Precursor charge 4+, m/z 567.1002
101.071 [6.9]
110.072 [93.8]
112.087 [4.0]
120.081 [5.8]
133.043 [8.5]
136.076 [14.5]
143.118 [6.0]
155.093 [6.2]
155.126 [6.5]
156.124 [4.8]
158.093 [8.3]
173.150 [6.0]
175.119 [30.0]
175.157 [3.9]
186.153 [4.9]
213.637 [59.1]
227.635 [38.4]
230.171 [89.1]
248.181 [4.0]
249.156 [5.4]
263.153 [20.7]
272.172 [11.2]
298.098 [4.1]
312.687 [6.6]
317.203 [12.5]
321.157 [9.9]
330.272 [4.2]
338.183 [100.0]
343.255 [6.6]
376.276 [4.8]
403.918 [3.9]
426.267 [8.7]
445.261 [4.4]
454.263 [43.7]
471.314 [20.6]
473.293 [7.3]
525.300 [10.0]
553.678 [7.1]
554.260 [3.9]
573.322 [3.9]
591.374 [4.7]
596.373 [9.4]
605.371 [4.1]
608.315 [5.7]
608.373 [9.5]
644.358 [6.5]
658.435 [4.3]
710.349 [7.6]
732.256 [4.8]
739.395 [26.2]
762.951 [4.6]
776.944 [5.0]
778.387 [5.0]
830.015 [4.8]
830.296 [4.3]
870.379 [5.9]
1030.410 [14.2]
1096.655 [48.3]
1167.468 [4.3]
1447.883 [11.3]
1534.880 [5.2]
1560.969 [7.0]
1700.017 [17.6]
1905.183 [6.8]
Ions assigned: 101.07 = immonium Q; 110.07 = immonium H; 112.09 = immonium R-NH3; 158.09 = y1-NH3; 175.12 = y1; 230.17 = whole tag; 343.26 = b1; 471.31 = b2; 608.37 = b3; 1447.88 = y8; 1560.97 = y9
Potential peptides:
  [TMT6plex]-LQHPLGVTWDK[TMT6plex]K[TMT6plex]R (very high)
Mods: a TMT 6/10/11-plex tag on the N-terminus, a TMT 6/10/11-plex tag on K11 and a TMT 6/10/11-plex tag on K12 | Monoisotopic mass: 2264.3726 Da | Share of listed intensity explained: 31% | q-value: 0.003 | Protein match: NHL repeat-containing protein 2 (NHLRC2, Q8NBF2) | Position in protein: 474-486 | Protein's organism: Homo sapiens | Measured neutral mass: 2264.372 Da | Residues whose order the peaks leave open: G6-K12

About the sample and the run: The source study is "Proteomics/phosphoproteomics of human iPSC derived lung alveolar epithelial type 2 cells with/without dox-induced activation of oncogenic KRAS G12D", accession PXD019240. The material is from Homo sapiens. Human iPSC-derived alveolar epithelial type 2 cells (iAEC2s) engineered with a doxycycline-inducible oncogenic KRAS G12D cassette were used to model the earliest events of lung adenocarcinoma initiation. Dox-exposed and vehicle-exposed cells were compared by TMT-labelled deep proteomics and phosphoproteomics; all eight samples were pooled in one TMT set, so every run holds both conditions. Experimental condition: strain: iPSC line with NKX2-1 GFP and SFTPC tdTomato reporters; material: iPSC-derived alveolar epithelial type 2 cells; genotype: doxycycline-inducible KRAS G12D in AAVS1; extract: whole proteome; tmt mix: doxycycline vs vehicle. The sample was digested using trypsin. These spectra were measured on Q Exactive HF-X. The peak lists were processed by MaxQuant, which moves fragments of known charge to their 1+ m/z.